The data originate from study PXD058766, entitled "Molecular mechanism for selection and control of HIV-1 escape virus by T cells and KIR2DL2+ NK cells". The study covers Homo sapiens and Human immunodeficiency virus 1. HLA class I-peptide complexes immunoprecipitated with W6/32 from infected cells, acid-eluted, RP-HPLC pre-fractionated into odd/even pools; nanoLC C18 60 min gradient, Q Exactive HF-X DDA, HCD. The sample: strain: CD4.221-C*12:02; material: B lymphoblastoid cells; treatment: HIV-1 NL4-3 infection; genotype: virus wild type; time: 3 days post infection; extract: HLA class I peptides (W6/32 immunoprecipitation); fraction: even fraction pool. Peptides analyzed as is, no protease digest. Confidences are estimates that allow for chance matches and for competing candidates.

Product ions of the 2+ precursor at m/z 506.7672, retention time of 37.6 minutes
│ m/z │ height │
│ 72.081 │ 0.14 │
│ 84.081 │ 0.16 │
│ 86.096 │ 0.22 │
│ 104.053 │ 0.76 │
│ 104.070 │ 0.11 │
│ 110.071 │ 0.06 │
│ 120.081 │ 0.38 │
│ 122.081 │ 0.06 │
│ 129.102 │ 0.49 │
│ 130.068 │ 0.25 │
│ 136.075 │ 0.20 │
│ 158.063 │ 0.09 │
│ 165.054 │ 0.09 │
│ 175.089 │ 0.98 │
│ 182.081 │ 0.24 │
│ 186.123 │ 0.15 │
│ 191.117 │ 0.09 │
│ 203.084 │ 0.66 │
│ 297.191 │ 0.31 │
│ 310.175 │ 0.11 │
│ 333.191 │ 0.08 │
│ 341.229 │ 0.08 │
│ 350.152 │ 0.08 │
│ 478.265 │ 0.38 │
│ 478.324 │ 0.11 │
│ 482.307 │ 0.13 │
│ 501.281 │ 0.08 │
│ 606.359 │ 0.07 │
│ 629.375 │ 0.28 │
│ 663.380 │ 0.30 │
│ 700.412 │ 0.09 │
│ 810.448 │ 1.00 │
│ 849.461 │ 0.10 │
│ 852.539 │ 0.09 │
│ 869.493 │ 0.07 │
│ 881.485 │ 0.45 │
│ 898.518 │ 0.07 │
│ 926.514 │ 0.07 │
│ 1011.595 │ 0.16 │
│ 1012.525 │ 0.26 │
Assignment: MAFGKPAKY, 99%
PTMs: none | Chemical formula: C48H73N11O11S | Cleavages seen: 7 of 8 | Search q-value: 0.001 | From protein: Transmembrane protein 222 (TMEM222, Q9H0R3) | Residues: 97-105 | Protein's organism: Homo sapiens | Observed mass: 1011.520 Da | Residues whose order the peaks leave open: P6-A7
Annotated peaks:
imm. K-17 84.081
imm. M 104.053
imm. F 120.081
imm. Y 136.075
a2 175.089
y1 182.081
int GK 186.123
b2 203.084
int KPA 297.191
y2 310.175
int FGK 333.191
b3 350.152
y4 478.265
y5 606.359
y6 663.380
y7 810.448
y8 881.485
prec 1012.525